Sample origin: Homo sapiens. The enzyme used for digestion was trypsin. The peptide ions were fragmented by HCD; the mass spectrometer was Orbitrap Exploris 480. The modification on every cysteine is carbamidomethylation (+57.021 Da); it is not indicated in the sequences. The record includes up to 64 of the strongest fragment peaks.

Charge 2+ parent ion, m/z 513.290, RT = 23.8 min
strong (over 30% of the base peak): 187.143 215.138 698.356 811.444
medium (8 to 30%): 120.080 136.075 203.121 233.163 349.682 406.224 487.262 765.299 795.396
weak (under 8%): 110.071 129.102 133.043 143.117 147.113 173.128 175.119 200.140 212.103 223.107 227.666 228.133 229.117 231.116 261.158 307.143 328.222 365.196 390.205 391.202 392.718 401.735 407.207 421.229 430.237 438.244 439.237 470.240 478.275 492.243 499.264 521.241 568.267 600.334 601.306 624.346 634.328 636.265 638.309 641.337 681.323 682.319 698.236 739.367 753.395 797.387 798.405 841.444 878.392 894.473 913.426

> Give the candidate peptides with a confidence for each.
* TILPNPQSR 99%

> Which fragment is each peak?
y6 = 698.356 | b2 = 215.138 | a2 = 187.143 | y7 = 811.444 | y6++ = 349.682 | y4 = 487.262 | y7++ = 406.224 | int. PN = 212.103 | y5 = 601.306 | y1 = 175.119 | b3 = 328.222 | y6-NH3 = 681.323 | y4-NH3 = 470.240 | y3 = 390.205

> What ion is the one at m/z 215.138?
m/z 215.138: b2, the first 2 residues (TI), charge 1+.

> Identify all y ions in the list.
y1, y3, y4, y5, y6 and y7.